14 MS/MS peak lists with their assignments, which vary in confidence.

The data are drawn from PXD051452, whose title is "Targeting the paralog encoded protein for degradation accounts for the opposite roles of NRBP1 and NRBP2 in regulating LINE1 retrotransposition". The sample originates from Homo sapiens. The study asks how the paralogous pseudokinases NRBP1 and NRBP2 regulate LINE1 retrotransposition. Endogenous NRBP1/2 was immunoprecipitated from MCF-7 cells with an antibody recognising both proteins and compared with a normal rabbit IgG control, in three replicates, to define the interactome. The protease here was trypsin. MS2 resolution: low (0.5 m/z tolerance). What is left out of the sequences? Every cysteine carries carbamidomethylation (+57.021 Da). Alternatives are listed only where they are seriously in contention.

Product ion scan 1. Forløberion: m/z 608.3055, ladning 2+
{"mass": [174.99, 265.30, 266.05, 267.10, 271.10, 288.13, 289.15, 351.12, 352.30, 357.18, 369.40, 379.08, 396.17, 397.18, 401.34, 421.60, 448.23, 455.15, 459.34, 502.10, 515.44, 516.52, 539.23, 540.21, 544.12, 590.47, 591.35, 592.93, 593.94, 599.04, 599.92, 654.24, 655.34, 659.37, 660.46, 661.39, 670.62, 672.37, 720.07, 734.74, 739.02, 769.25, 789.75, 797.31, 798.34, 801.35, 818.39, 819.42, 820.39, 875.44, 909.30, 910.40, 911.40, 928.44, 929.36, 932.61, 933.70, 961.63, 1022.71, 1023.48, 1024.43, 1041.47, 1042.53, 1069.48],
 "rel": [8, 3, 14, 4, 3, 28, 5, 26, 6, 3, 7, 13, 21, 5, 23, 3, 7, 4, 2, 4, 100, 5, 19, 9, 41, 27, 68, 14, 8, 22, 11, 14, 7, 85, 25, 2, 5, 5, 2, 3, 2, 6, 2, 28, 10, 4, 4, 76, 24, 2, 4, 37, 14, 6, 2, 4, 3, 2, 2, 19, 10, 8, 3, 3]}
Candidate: EGPLCDE[Methyl]LIR
Estimated confidence: high, 90%
Next best: none
Formula: C51H86N14O18S
Calculated mass: 1214.5965 Da
Fragment ions: 174.99 is y1, 288.13 is y2, 401.34 is y3, 659.37 is y5, 819.42 is y6, 932.61 is y7, 515.44 is y8(2+), 672.37 is b6, 928.44 is b8, 1041.47 is b9, 271.10 is y2-NH3, 801.35 is y6-H2O, 1069.48 is y9-NH3, 266.05 is b3-H2O, 379.08 is b4-H2O, 539.23 is b5-H2O, 654.24 is b6-H2O, 797.31 is b7-H2O, 910.40 is b8-H2O, 1023.48 is b9-H2O, 544.12 is y4 or y9(2+), 655.34 is b6-H2O+i, 660.46 is y5+i, 798.34 is b7-H2O+i, 820.39 is y6+i, 911.40 is b8-H2O+i, 929.36 is b8+i, 1024.43 is b9-H2O+i, 1042.53 is b9+i

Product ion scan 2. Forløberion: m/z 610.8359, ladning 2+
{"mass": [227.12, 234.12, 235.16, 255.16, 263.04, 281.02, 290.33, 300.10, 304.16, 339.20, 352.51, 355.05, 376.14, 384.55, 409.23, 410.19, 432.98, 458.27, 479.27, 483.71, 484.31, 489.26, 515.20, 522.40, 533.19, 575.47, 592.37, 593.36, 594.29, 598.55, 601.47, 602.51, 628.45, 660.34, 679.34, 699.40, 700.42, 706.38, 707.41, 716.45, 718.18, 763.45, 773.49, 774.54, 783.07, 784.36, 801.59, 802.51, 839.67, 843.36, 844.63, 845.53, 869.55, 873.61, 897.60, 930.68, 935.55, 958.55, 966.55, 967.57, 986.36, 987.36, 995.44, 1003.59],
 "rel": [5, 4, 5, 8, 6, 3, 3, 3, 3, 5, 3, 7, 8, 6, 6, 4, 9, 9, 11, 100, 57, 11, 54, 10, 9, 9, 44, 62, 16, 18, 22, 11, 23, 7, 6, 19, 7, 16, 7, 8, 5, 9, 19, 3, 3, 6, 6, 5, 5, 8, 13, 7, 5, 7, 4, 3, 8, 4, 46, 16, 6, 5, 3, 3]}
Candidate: [Delta:H(2)C(2)]-LDPGLALGPGER
Estimated confidence: high, 90%
Next best: none
Calculated mass: 1219.6561 Da
Fragment ions: 304.16 is y2, 458.27 is y4, 515.20 is y5, 628.45 is y6, 699.40 is y7, 869.55 is y9, 966.55 is y10, 483.71 is y10(2+), 255.16 is b2, 409.23 is b4, 522.40 is b5, 593.36 is b6, 706.38 is b7, 763.45 is b8, 227.12 is a2, 594.29 is b6+i, 700.42 is y7+i, 707.41 is b7+i, 967.57 is y10+i

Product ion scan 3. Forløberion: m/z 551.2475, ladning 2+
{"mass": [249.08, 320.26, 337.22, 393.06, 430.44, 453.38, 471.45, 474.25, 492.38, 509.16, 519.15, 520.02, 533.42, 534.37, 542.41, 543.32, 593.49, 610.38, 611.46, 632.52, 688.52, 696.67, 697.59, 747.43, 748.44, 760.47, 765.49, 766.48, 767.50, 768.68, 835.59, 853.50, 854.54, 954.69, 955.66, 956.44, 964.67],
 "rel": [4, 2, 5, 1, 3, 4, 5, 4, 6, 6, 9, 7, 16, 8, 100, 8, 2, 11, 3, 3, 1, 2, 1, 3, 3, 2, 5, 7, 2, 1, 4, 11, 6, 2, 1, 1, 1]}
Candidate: M[Oxidation]TSGVTGDW[Trp->Kynurenin]K
Estimated confidence: high, 90%
Next best: none
Formula: C45H72N12O18S
Calculated mass: 1100.4808 Da
Fragment ions: 337.22 is y2, 509.16 is y4, 610.38 is y5, 766.48 is y7, 853.50 is y8, 249.08 is b2, 765.49 is b8, 835.59 is y8-H2O, 474.25 is b5-H2O, 632.52 is b7-H2O, 747.43 is b8-H2O, 542.41 is precursor-H2O(2+), 611.46 is y5+i, 767.50 is y7+i, 854.54 is y8+i

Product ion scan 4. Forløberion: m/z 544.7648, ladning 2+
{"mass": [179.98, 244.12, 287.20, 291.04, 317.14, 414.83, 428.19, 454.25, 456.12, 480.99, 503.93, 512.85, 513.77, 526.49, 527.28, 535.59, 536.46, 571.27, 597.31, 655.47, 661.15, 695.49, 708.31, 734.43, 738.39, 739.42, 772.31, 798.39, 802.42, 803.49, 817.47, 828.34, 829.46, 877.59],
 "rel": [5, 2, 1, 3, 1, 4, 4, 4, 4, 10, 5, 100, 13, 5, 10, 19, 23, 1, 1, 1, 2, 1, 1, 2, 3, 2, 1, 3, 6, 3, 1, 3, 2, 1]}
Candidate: [Acetyl]-IMM[Oxidation]QVHGSK
Estimated confidence: moderate, 80%
Next best: none
Fragment ions: 291.04 is y3, 428.19 is y4, 527.28 is y5, 802.42 is y7, 661.15 is b5, 798.39 is b6, 535.59 is precursor-H2O(2+), 803.49 is y7+i

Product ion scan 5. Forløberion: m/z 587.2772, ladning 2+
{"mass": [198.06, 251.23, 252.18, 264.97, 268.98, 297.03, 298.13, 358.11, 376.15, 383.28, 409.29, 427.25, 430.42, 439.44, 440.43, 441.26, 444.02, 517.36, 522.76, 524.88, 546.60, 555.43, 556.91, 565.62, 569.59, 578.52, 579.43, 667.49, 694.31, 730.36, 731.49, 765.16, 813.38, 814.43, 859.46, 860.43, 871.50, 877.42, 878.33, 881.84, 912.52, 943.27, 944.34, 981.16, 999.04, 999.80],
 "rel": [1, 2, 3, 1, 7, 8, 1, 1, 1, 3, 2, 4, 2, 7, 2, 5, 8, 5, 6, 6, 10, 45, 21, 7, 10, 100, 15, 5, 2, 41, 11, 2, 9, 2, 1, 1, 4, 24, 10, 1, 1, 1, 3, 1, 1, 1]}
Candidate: [Delta:H(2)C(2)]-NGVM[Oxidation]PSHFSR
Estimated confidence: high, 85%
Next best: none
Calculated mass: 1172.5397 Da
Fragment ions: 409.29 is y3, 546.60 is y4, 730.36 is y6, 877.42 is y7, 439.44 is y7(2+), 517.36 is y9(2+), 297.03 is b3, 444.02 is b4, 383.28 is b7(2+), 427.25 is b4-NH3, 268.98 is a3, 578.52 is precursor-H2O(2+), 731.49 is y6+i, 878.33 is y7+i

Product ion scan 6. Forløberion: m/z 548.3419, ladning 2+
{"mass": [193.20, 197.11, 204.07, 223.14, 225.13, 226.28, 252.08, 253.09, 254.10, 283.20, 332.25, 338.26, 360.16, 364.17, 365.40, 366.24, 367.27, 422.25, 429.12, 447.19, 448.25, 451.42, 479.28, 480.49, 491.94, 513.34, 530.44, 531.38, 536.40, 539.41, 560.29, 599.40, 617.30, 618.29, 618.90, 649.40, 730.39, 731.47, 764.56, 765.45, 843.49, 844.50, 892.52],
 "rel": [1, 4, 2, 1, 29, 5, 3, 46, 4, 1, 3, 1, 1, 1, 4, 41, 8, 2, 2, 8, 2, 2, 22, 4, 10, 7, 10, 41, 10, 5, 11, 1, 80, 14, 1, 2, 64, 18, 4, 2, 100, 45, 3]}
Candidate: [Delta:H(2)C(2)]-ILILGLDGAGK
Estimated confidence: moderate, 75%
Next best: none
Fragment ions: 204.07 is y2, 332.25 is y4, 447.19 is y5, 560.29 is y6, 617.30 is y7, 730.39 is y8, 843.49 is y9, 253.09 is b2, 366.24 is b3, 479.28 is b4, 536.40 is b5, 649.40 is b6, 764.56 is b7, 892.52 is b9, 429.12 is y5-H2O, 225.13 is a2, 338.26 is a3, 451.42 is a4, 539.41 is precursor-H2O(2+), 367.27 is b3+i, 448.25 is y5+i, 618.29 is y7+i, 731.47 is y8+i, 765.45 is b7+i, 844.50 is y9+i

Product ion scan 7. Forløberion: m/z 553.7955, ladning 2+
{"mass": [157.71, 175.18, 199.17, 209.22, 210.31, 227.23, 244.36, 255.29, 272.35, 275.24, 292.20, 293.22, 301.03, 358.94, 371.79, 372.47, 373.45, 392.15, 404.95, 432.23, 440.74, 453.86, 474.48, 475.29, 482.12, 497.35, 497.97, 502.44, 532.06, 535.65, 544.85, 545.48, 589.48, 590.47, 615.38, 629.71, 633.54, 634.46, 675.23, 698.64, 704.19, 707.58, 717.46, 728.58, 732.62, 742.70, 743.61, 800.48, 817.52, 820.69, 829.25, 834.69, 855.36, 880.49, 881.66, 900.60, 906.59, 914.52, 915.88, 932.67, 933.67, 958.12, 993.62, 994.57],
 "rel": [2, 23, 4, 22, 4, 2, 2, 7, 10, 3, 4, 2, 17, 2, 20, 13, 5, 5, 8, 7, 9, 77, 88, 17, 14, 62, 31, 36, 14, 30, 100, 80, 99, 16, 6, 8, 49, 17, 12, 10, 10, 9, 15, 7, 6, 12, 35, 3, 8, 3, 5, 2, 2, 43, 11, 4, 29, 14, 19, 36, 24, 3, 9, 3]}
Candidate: unassigned

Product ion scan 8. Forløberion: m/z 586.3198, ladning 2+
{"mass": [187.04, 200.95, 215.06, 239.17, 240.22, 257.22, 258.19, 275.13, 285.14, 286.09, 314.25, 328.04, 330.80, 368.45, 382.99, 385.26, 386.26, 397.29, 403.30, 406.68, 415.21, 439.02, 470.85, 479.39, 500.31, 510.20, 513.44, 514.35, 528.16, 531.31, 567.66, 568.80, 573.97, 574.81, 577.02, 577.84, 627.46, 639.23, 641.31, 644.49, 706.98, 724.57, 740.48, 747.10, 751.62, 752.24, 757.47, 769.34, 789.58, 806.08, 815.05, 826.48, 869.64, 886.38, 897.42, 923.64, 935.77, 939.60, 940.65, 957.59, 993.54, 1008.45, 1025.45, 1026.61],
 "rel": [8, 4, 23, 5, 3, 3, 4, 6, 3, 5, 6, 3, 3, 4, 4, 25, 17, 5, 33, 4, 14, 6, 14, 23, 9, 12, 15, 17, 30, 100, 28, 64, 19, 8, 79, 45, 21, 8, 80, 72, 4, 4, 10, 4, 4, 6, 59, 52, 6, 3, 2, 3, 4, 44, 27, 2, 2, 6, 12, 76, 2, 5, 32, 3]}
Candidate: AE[Methyl]AELLQQQK
Estimated confidence: high, 90%
Next best: none
Formula: C50H86N14O18
Calculated mass: 1170.6245 Da
Fragment ions: 275.13 is y2, 403.30 is y3, 531.31 is y4, 644.49 is y5, 757.47 is y6, 886.38 is y7, 957.59 is y8, 479.39 is y8(2+), 215.06 is b2, 286.09 is b3, 415.21 is b4, 528.16 is b5, 641.31 is b6, 769.34 is b7, 897.42 is b8, 1025.45 is b9, 385.26 is y3-H2O, 514.35 is y4-NH3, 627.46 is y5-NH3, 740.48 is y6-NH3, 939.60 is y8-H2O, 397.29 is b4-H2O, 510.20 is b5-H2O, 752.24 is b7-NH3, 1008.45 is b9-NH3, 187.04 is a2, 500.31 is a5, 577.02 is precursor-H2O(2+), 1026.61 is b9+i

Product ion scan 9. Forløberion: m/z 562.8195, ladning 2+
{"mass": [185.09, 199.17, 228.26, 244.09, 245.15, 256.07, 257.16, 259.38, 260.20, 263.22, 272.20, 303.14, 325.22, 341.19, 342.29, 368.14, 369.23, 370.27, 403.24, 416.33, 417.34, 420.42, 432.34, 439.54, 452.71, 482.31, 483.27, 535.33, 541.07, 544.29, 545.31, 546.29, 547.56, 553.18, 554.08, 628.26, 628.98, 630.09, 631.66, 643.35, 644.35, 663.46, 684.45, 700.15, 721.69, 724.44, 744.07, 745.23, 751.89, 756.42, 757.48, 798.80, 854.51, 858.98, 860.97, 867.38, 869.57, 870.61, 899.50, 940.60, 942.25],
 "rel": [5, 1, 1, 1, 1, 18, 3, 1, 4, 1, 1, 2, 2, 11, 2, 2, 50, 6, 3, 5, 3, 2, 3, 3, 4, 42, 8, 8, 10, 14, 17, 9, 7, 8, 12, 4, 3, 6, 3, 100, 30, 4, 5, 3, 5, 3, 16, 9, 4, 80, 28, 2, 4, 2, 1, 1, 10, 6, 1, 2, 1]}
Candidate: [Delta:H(2)C(2)]-TGAIIPELER
Estimated confidence: high, 90%
Next best: none
Calculated mass: 1123.6237 Da
Fragment ions: 546.29 is y4, 643.35 is y5, 756.42 is y6, 869.57 is y7, 940.60 is y8, 185.09 is b2, 256.07 is b3, 369.23 is b4, 482.31 is b5, 341.19 is a4, 554.08 is precursor-H2O(2+), 370.27 is b4+i, 483.27 is b5+i, 644.35 is y5+i, 757.48 is y6+i, 870.61 is y7+i

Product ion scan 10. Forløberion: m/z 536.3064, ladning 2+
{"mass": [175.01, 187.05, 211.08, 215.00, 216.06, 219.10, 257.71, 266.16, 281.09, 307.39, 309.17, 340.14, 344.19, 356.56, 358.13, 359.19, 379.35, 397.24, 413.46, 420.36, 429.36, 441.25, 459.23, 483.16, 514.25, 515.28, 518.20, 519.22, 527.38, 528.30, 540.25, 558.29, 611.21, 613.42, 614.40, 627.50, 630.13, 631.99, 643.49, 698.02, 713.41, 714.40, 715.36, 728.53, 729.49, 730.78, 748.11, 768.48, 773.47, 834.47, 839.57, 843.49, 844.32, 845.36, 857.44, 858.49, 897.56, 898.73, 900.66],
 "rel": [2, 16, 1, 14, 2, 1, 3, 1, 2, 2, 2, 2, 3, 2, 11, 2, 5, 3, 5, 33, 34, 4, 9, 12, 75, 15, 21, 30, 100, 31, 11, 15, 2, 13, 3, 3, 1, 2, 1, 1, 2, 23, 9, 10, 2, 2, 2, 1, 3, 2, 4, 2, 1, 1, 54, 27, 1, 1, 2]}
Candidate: TLE[Methyl]TVPLER
Estimated confidence: high, 90%
Next best: none
Formula: C47H82N12O16
Calculated mass: 1070.5972 Da
Fragment ions: 514.25 is y4, 257.71 is y4(2+), 613.42 is y5, 714.40 is y6, 857.44 is y7, 429.36 is y7(2+), 215.00 is b2, 358.13 is b3, 459.23 is b4, 558.29 is b5, 839.57 is y7-H2O, 420.36 is y7-H2O(2+), 441.25 is b4-H2O, 540.25 is b5-H2O, 187.05 is a2, 527.38 is precursor-H2O(2+), 359.19 is b3+i, 515.28 is y4+i, 614.40 is y5+i, 715.36 is y6+i, 858.49 is y7+i

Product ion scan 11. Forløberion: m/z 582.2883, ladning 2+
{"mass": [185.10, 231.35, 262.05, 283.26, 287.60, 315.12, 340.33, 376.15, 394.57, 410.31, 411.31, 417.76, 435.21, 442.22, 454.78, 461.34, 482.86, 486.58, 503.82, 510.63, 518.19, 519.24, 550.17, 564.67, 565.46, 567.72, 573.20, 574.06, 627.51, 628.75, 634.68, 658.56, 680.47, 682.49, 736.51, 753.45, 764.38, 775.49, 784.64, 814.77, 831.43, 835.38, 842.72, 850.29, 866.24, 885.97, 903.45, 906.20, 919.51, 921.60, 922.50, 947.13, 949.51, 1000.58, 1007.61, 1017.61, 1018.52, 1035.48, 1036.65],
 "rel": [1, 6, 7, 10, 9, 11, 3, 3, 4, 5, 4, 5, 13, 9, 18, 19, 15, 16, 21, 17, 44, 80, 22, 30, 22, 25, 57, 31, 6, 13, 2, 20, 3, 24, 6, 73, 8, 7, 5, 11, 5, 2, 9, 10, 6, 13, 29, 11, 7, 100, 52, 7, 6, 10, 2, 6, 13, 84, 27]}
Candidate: KNPAAYE[Methyl]NDK
Estimated confidence: high, 90%
Next best: none
Formula: C50H78N14O18
Calculated mass: 1162.5619 Da
Fragment ions: 262.05 is y2, 376.15 is y3, 519.24 is y4, 682.49 is y5, 753.45 is y6, 921.60 is y8, 461.34 is y8(2+), 1035.48 is y9, 518.19 is y9(2+), 340.33 is b3, 736.51 is y6-NH3, 903.45 is y8-H2O, 1018.52 is y9-NH3, 627.51 is b6-H2O, 1000.58 is b9-NH3, 573.20 is precursor-H2O(2+), 922.50 is y8+i, 1036.65 is y9+i

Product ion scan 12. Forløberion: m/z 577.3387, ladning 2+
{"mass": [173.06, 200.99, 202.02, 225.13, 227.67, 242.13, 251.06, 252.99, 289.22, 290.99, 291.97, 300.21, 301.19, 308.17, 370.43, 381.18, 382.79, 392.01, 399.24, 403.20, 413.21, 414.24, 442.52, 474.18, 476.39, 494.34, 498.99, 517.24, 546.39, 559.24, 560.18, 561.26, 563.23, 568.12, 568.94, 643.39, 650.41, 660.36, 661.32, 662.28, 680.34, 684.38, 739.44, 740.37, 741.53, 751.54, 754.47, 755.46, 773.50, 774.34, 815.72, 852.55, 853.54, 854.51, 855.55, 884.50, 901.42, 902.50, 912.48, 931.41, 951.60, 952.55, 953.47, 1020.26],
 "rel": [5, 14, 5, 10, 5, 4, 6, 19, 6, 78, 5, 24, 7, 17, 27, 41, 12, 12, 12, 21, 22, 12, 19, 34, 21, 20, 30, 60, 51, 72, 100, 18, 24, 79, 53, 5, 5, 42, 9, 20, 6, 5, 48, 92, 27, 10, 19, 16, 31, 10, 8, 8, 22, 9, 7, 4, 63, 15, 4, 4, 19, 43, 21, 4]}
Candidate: [Delta:H(2)C(2)]-LIQLSVANNR
Estimated confidence: moderate, 75%
Next best: none
Fragment ions: 289.22 is y2, 403.20 is y3, 474.18 is y4, 660.36 is y6, 773.50 is y7, 901.42 is y8, 381.18 is b3, 494.34 is b4, 680.34 is b6, 751.54 is b7, 643.39 is y6-NH3, 884.50 is y8-NH3, 476.39 is b4-H2O, 563.23 is b5-H2O, 225.13 is a2, 568.12 is precursor-H2O(2+), 661.32 is y6+i, 774.34 is y7+i, 902.50 is y8+i

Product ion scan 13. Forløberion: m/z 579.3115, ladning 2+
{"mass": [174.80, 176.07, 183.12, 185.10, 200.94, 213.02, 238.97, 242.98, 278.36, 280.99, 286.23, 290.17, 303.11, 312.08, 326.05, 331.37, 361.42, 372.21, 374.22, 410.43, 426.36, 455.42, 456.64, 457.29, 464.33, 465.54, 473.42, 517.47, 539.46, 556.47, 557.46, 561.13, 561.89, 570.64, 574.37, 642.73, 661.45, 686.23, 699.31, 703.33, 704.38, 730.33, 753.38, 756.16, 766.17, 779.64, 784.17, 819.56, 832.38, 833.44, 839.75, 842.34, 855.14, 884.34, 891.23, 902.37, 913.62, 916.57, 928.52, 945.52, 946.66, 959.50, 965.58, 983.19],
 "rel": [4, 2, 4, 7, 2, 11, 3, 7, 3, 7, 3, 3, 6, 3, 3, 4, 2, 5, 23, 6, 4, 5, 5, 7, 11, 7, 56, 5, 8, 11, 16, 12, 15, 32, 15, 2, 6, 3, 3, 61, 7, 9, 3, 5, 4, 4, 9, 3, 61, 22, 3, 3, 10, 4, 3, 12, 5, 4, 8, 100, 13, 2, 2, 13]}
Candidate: VLLEEGE[Methyl]AQR
Estimated confidence: high, 90%
Next best: none
Formula: C49H84N14O18
Calculated mass: 1156.6088 Da
Fragment ions: 303.11 is y2, 374.22 is y3, 517.47 is y4, 574.37 is y5, 703.33 is y6, 832.38 is y7, 945.52 is y8, 473.42 is y8(2+), 213.02 is b2, 455.42 is b4, 784.17 is b7, 286.23 is y2-NH3, 686.23 is y6-NH3, 928.52 is y8-NH3, 464.33 is y8-H2O(2+), 965.58 is b9-H2O, 185.10 is a2, 570.64 is precursor-H2O(2+), 704.38 is y6+i, 833.44 is y7+i, 946.66 is y8+i

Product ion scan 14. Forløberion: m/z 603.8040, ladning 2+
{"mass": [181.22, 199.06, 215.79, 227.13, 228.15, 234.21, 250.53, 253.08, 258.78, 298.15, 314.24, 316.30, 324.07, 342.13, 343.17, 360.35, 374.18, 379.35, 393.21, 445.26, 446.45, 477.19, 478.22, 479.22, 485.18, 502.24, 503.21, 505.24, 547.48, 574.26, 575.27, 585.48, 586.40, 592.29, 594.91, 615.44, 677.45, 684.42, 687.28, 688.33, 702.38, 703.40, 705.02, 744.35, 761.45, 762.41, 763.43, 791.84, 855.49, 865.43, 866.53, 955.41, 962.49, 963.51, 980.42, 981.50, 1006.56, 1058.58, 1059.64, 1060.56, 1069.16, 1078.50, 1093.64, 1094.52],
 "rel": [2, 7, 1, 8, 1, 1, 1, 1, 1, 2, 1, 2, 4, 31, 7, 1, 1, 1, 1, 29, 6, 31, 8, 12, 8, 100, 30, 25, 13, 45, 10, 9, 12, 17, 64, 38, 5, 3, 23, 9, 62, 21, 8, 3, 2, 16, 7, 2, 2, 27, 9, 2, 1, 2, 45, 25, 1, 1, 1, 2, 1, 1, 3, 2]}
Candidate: none found